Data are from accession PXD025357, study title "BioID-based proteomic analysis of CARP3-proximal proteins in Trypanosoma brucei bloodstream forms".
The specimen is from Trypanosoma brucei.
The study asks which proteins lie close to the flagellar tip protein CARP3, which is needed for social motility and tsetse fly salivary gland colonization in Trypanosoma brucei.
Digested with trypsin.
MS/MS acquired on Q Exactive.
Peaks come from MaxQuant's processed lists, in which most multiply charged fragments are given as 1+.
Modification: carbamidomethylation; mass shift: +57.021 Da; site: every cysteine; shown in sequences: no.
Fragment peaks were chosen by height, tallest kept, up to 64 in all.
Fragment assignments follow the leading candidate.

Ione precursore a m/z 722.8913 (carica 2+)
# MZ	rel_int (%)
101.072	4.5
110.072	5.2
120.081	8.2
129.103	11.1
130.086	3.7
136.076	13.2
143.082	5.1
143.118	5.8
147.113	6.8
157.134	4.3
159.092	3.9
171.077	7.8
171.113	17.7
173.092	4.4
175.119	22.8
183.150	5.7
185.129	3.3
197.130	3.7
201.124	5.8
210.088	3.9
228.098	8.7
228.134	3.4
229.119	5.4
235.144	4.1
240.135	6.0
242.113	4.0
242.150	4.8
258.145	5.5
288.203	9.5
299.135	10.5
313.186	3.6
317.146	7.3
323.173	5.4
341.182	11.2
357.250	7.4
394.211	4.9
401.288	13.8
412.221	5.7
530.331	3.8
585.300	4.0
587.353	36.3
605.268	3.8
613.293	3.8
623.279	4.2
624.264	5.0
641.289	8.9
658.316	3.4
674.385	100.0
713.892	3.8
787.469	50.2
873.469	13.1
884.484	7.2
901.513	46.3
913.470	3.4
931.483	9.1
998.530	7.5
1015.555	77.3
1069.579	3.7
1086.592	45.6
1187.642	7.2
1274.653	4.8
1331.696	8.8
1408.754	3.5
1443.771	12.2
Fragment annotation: 175.119 [y1 +R], 288.203 [y2 +L], 401.288 [y3 +L], 530.331 [y4 +E], 587.353 [y5 +G], 674.385 [y6 +S], 787.469 [y7 +L], 901.513 [y8 +N], 1015.555 [y9 +N], 1086.592 [y10 +A], 1187.642 [y11 +T], 1331.696 [y13 +GS], 171.113 [b2 +LG], 258.145 [b3 +S], 658.316 [b7], 884.484 [y8-NH3], 998.530 [y9-NH3], 240.135 [b3-H2O], 341.182 [b4-H2O], 412.221 [b5-H2O], 641.289 [b7-NH3], 143.118 [a2], 713.892 [p-H2O(2+)], 173.092 [internal TA], 201.124 [internal LS], 228.134 [internal NL], 317.146 [internal GSTA]
Assignment: LGSTANNLSGELLR
Chance of being right: 99%
Lower-ranked matches: none
Chemical formula: C60H105N19O22
Calculated mass: 1443.7682 Da
Mass error: -0.1 ppm
Backbone bonds with an ion: 13 of 13
Protein: Uncharacterized protein (Tb04.3I12.90, Q583G4)
Protein positions: 46-59
Taxon: Trypanosoma brucei
Order not fixed by the main ion series: none